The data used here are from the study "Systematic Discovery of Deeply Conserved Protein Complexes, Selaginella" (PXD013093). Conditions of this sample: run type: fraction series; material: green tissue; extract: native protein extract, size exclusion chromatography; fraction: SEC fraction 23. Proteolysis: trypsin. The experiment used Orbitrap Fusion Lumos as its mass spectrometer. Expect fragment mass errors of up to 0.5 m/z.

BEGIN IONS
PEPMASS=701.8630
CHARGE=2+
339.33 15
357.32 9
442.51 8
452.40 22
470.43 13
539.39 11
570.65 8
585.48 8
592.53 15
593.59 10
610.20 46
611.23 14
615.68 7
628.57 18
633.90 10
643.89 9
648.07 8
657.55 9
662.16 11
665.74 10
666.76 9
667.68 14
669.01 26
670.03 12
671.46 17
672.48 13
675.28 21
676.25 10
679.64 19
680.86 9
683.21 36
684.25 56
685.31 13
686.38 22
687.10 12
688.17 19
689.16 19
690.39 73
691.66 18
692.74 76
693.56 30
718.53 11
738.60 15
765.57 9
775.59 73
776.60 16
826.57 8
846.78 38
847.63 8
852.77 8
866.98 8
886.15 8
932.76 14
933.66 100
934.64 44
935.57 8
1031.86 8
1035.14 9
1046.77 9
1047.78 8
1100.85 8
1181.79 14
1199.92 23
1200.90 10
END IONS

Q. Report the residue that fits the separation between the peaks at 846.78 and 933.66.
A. Observed 86.88, residue mass 87.03, matched to serine (S).

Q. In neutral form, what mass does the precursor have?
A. Mass (neutral) 1401.711 Da, computed as (m/z − 1.00728) × 2.

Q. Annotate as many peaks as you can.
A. b(4)-H2O at 339.33; b(4) at 357.32; a(5) at 442.51; b(5)-H2O at 452.40; b(5) at 470.43; y(13)²⁺ at 610.20; b(7) at 628.57; a(8) or y(14)-H2O²⁺ at 657.55; p-H2O²⁺ at 692.74; y(7) at 718.53; y(8) at 775.59; y(8) M+1 at 776.60; y(9) at 846.78; y(9) M+1 at 847.63; y(10) at 933.66; y(10) M+1 at 934.64; y(11) at 1046.77; b(12) at 1100.85; b(13)-H2O at 1181.79; b(13) at 1199.92; b(13) M+1 at 1200.90

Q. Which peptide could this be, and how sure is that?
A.
  AIATISAGNDDAVGK (99%)

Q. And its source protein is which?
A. Uncharacterized protein (SELMODRAFT_133357, D8T6U2), residues 196 to 210; the same sequence is also encoded elsewhere (other genes: 1).

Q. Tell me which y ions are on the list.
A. y7, y8, y9, y10, y11 and y13.